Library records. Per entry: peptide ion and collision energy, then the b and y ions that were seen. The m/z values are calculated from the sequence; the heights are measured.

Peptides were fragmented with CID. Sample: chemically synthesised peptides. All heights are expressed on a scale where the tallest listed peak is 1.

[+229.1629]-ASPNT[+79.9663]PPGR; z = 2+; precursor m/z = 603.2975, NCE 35
```text
[301.2073,0.01] b1,
[388.2393,0.03] b2,
[409.6815,0.02] y7 2+,
[426.2459,1.00] y4,
[485.2921,0.04] b3,
[780.3491,0.03] b5,
[818.3557,0.01] y7
```

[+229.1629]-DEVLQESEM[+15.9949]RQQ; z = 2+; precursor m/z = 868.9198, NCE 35
```text
[345.1971,0.38] b1,
[431.2361,0.08] y3,
[474.2397,0.43] b2,
[573.3082,0.59] b3,
[578.2715,0.32] y4,
[686.3922,0.49] b4,
[707.3141,0.08] y5,
[731.8559,0.43] b10 2+,
[794.3461,1.00] y6,
[795.8852,0.92] b11 2+,
[814.4508,0.73] b5,
[923.3887,0.24] y7,
[943.4934,0.97] b6,
[1030.5254,0.19] b7,
[1051.4473,0.19] y8,
[1159.5680,0.76] b8,
[1164.5314,0.38] y9,
[1263.5997,0.19] y10,
[1306.6034,0.11] b9,
[1392.6423,0.41] y11
```

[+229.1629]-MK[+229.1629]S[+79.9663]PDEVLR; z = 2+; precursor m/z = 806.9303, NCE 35
```text
[288.2030,0.04] y2,
[361.2107,0.02] b1,
[387.2714,0.11] y3,
[516.3140,0.45] y4,
[549.2770,0.04] b5 2+,
[613.7983,0.04] b6 2+,
[626.8286,0.02] y8 2+,
[631.3409,0.02] y5,
[663.3325,0.04] b7 2+,
[718.4686,0.08] b2,
[719.8745,0.05] b8 2+,
[728.3937,1.00] y6,
[895.3921,0.03] y7,
[1097.5466,0.37] b5,
[1226.5892,0.05] b6,
[1252.6500,0.02] y8,
[1325.6577,0.03] b7,
[1438.7417,0.06] b8
```

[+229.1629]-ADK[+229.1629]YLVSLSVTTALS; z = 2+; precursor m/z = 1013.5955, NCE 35
```text
[416.2343,0.07] b2,
[618.3737,0.07] b7 2+,
[674.9156,0.19] b8 2+,
[718.4317,0.35] b9 2+,
[767.9659,0.21] b10 2+,
[818.4897,0.60] b11 2+,
[869.0135,0.28] b12 2+,
[904.5321,0.77] b13 2+,
[936.5555,0.05] b4,
[961.0742,1.00] b14 2+,
[977.5513,0.02] y10,
[1049.6395,0.07] b5,
[1148.7080,0.19] b6,
[1235.7400,0.05] b7,
[1348.8241,0.07] b8,
[1435.8561,0.02] b9,
[1534.9246,0.05] b10,
[1610.9567,0.05] y13
```

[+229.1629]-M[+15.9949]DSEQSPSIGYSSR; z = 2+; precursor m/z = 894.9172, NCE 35
```text
[569.2678,0.20] y5,
[866.4366,0.40] y8,
[953.4687,0.20] y9,
[1081.5272,0.40] y10,
[1297.6019,1.00] y12
```

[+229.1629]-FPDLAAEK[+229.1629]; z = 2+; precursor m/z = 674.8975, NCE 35
```text
[376.2757,0.24] y1,
[377.2386,0.62] b1,
[474.2914,0.01] b2,
[486.7818,0.04] y7 2+,
[505.3183,0.08] y2,
[576.3555,0.15] y3,
[589.3184,0.81] b3,
[647.3926,0.20] y4,
[702.4024,0.08] b4,
[760.4766,0.76] y5,
[773.4395,0.09] b5,
[844.4766,0.04] b6,
[875.5035,0.02] y6,
[972.5563,1.00] y7,
[973.5192,0.65] b7
```

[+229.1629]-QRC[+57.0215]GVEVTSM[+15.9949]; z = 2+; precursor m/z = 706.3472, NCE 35
```text
[480.2502,0.05] b6 2+,
[529.7844,0.03] b7 2+,
[580.3082,0.05] b8 2+,
[623.8242,0.06] b9 2+,
[674.3605,1.00] b3,
[830.4504,0.01] b5,
[959.4930,0.02] b6,
[1058.5614,0.02] b7,
[1159.6091,0.01] b8
```

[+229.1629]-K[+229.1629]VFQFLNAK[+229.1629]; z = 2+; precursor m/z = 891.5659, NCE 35
```text
[376.2757,0.98] y1,
[447.3128,0.35] y2,
[475.2870,0.01] y6 2+,
[481.3154,0.05] b4 2+,
[548.8213,0.01] y7 2+,
[554.8496,0.07] b5 2+,
[561.3558,0.49] y3,
[587.4281,1.00] b1,
[598.3555,0.02] y8 2+,
[611.3916,0.08] b6 2+,
[668.4131,0.21] b7 2+,
[674.4398,0.44] y4,
[686.4965,0.52] b2,
[703.9316,0.19] b8 2+,
[821.5082,0.52] y5,
[833.5649,0.46] b3,
[949.5668,0.28] y6,
[961.6235,0.52] b4,
[1096.6353,0.79] y7,
[1108.6919,0.52] b5,
[1195.7036,0.84] y8,
[1221.7760,0.46] b6,
[1335.8190,0.39] b7,
[1406.8561,0.44] b8
```

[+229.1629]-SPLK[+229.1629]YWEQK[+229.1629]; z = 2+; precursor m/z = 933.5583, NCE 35
```text
[317.2022,0.06] b1,
[376.2757,0.11] y1,
[442.8021,0.01] b4 2+,
[504.3343,0.19] y2,
[527.3391,0.04] b3,
[617.3734,0.02] b6 2+,
[633.3769,0.12] y3,
[670.3923,0.06] y6 2+,
[681.8947,0.07] b7 2+,
[726.9344,0.01] y7 2+,
[745.9240,0.08] b8 2+,
[775.4608,1.00] y8 2+,
[819.4562,0.18] y4,
[884.5970,0.23] b4,
[982.5195,0.26] y5,
[1047.6603,0.17] b5,
[1233.7396,0.10] b6,
[1339.7775,0.08] y6,
[1362.7822,0.25] b7,
[1452.8615,0.02] y7,
[1490.8408,0.09] b8,
[1549.9143,0.25] y8
```

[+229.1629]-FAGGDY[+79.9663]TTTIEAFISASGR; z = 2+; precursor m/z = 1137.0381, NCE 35
```text
[377.2386,0.26] b1,
[390.2096,0.04] y4,
[448.2757,0.28] b2,
[477.2416,0.26] y5,
[505.2972,0.19] b3,
[562.3187,0.10] b4,
[590.3256,0.20] y6,
[626.8303,0.02] y12 2+,
[677.3456,1.00] b5,
[737.3940,0.32] y7,
[798.8689,0.02] y14 2+,
[808.4312,0.68] y8,
[884.8931,0.02] y16 2+,
[913.4038,0.03] y17 2+,
[920.3752,0.17] b6,
[937.4738,0.61] y9,
[948.9224,0.05] y18 2+,
[1021.4230,0.13] b7,
[1050.5579,0.32] y10,
[1122.4706,0.06] b8,
[1151.6055,0.20] y11,
[1223.5183,0.06] b9,
[1252.6532,0.22] y12,
[1336.6024,0.16] b10,
[1353.7009,0.19] y13,
[1465.6450,0.40] b11,
[1536.6821,0.20] b12,
[1596.7306,0.60] y14,
[1683.7505,0.21] b13,
[1711.7574,0.08] y15,
[1768.7789,0.20] y16,
[1796.8346,0.21] b14,
[1825.8004,0.30] y17,
[1883.8666,0.01] b15,
[1896.8375,0.24] y18
```

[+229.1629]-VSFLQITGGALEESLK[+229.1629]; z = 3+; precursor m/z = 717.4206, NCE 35
```text
[329.2386,0.03] b1,
[376.2757,1.00] y1,
[416.2707,0.01] b2,
[474.2842,0.04] y6 2+,
[489.3598,0.37] y2,
[509.8027,0.04] y7 2+,
[563.3391,0.04] b3,
[576.3918,0.21] y3,
[617.3480,0.03] y10 2+,
[673.8901,0.10] y11 2+,
[676.4232,0.08] b4,
[705.4344,0.32] y4,
[737.9194,0.03] y12 2+,
[794.4614,0.04] y13 2+,
[804.4817,0.07] b5,
[834.4770,0.16] y5,
[917.5658,0.15] b6,
[947.5611,0.05] y6,
[1018.5982,0.08] y7,
[1075.6196,0.04] y8,
[1132.6411,0.03] y9,
[1203.6935,0.11] b10,
[1316.7776,0.04] b11
```

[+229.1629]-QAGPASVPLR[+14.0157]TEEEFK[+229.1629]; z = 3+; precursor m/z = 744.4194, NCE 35
```text
[358.2288,0.21] b1,
[376.2757,0.08] y1,
[429.2659,0.11] b2,
[486.2874,0.17] b3,
[523.3442,0.23] y2,
[583.3401,0.10] b4,
[610.8693,0.06] b10 2+,
[647.8638,0.02] y8 2+,
[652.3867,0.20] y3,
[654.3773,0.10] b5,
[696.3903,0.13] y9 2+,
[725.9144,0.26] b12 2+,
[781.4293,0.20] y4,
[789.4404,0.07] y11 2+,
[790.4357,0.19] b13 2+,
[840.4777,0.29] b7,
[854.9570,0.25] b14 2+,
[873.4854,0.39] y13 2+,
[901.9962,0.57] y14 2+,
[910.4719,0.07] y5,
[928.4912,0.08] b15 2+,
[937.5305,1.00] b8,
[1011.5196,0.20] y6,
[1050.6145,0.06] b9,
[1391.7732,0.03] y9
```

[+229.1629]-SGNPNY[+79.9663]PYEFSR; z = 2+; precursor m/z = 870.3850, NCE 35
```text
[262.1510,0.02] y2,
[317.2022,0.09] b1,
[374.2237,0.13] b2,
[409.2194,0.29] y3,
[488.2666,0.79] b3,
[521.2075,0.02] y7 2+,
[538.2620,0.09] y4,
[585.3194,0.07] b4,
[626.7554,0.06] y9 2+,
[683.7768,0.02] y10 2+,
[699.3623,0.25] b5,
[701.3253,0.03] y5,
[712.2875,0.02] y11 2+,
[798.3781,0.78] y6,
[942.3920,0.69] b6,
[1039.4447,0.02] b7,
[1041.4077,0.15] y7,
[1155.4507,0.10] y8,
[1202.5081,0.10] b8,
[1252.5034,1.00] y9,
[1331.5507,0.34] b9,
[1366.5464,0.09] y10,
[1423.5679,0.15] y11,
[1478.6190,0.09] b10,
[1565.6511,0.06] b11
```

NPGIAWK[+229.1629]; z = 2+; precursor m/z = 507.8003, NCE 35
```text
[212.1030,0.06] b2,
[269.1244,0.19] b3,
[373.7418,0.01] y4 2+,
[376.2757,0.51] y1,
[382.2085,0.35] b4,
[402.2525,0.06] y5 2+,
[450.7789,0.46] y6 2+,
[453.2456,0.45] b5,
[562.3550,0.82] y2,
[633.3922,1.00] y3,
[639.3250,0.21] b6,
[746.4763,0.09] y4,
[803.4977,0.06] y5
```